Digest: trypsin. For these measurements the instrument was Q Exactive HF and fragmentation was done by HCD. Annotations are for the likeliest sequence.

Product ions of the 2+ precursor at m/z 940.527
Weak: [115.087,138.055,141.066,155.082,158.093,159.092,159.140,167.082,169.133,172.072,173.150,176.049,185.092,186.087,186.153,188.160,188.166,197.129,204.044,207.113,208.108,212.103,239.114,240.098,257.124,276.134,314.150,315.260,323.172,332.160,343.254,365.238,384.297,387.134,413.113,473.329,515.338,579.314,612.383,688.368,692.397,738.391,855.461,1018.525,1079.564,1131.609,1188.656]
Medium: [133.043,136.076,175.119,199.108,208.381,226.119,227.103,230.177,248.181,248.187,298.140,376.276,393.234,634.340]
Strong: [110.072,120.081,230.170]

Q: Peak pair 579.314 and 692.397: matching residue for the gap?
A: Measured gap 113.083 versus residue mass 113.084: a match to leucine or isoleucine (L/I).

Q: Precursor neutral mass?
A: The calculation (m/z − 1.00728) × 2 returns 1879.039 Da.

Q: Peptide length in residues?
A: 12 residues.

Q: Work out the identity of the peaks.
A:
175.119	y1
612.383	y5
1188.656	y9
393.234	b1
579.314	b2
692.397	b3
855.461	b4
1018.525	b5
1131.609	b6
158.093	y1-NH3
365.238	a1
110.072	Imm-H
136.076	Imm-Y
159.092	Imm-W
230.170	tag ion

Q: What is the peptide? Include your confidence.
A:
1. (+229.16)-YWLYYLHPVLQR: near certain, 99%